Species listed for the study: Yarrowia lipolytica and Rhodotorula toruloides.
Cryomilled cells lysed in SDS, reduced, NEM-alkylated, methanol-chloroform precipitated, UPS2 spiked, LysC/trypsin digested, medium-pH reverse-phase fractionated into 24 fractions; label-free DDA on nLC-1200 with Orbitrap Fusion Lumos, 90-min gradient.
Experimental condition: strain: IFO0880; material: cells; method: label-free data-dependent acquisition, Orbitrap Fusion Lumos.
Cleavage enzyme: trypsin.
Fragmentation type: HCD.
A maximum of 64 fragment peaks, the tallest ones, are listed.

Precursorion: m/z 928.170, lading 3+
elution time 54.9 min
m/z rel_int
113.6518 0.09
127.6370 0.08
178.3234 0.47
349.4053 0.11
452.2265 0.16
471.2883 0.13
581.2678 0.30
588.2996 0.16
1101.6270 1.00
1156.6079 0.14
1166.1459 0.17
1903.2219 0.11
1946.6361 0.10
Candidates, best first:
- SNLHEPSPANLRPAPPPPASAPLPVGAK | 0.60
Observed mass: 2781.488 Da
Annotation:
452.2265 → b4+
471.2883 → y5+
581.2678 → b5+
1101.6270 → y23++
1156.6079 → b23++
1166.1459 → y24++